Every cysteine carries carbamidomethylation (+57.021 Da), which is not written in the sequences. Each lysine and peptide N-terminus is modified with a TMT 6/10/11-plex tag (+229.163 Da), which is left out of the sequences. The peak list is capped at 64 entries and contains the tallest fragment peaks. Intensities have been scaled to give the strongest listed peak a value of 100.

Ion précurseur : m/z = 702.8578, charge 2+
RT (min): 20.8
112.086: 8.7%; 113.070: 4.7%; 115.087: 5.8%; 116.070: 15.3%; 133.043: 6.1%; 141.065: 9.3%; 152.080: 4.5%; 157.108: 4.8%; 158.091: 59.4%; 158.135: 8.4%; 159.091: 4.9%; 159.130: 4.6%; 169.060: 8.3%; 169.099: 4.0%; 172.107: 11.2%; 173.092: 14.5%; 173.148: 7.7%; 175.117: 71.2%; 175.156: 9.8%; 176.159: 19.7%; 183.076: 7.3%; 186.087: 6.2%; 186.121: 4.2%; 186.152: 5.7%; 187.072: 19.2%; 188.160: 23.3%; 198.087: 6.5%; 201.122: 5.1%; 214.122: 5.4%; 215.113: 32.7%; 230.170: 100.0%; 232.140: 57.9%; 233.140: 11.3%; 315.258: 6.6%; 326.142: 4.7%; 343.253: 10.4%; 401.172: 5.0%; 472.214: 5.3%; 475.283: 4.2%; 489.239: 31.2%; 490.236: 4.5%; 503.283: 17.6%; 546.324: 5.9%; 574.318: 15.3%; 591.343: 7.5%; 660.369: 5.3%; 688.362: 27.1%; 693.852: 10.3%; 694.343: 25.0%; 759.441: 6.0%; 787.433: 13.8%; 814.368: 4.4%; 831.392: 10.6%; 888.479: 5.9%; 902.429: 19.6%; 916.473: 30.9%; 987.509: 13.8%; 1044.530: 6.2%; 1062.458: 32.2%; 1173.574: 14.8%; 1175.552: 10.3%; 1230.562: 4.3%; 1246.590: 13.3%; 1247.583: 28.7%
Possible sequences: {"LCANVEAGEGR": "very high, 99%"}
PTMs: only the fixed ones | Chemical formula: C54[13C]4H98N17[15N]O20S | Explained intensity: 71% | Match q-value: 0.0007 | Source protein: Golgi apparatus protein 1 (HaLaN_20773, A0A699ZWZ7) | Residues: 474-484 | Observed mass: 1403.701 Da | Order not fixed by the main ion series: none
Assigned peaks: 112.086 [R-NH3 immonium], 133.043 [C(cam) immonium], 157.108 [y1-H2O+], 158.091 [y1-NH3+], 169.060 [internal-GE-H2O], 175.117 [y1+], 186.087 [internal-AN], 187.072 [internal-GE], 215.113 [y2-NH3+], 230.170 [intact tag], 232.140 [y2+], 315.258 [a1+], 343.253 [b1+], 401.172 [y4-NH3+], 472.214 [y5-NH3+], 489.239 [y5+], 503.283 [b2+], 546.324 [a3+], 574.318 [b3+], 660.369 [a4+], 688.362 [b4+], 693.852 [precursor-H2O++], 694.343 [precursor-NH3++], 787.433 [b5+], 814.368 [y8-NH3+], 831.392 [y8+], 888.479 [a6+], 902.429 [y9+], 916.473 [b6+], 987.509 [b7+], 1044.530 [b8+], 1062.458 [y10+], 1173.574 [b9+]

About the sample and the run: Sample details: organism: Haematococcus pluvialis; material: extracellular vesicles from culture medium; treatment: high light (350 µmol/m2/s) and sodium acetate (45 mM) stress; extract: exosome protein extraction kit, tryptic peptides; method: TMT labelling, HPLC fractionation, LC-MS/MS. Protease: trypsin.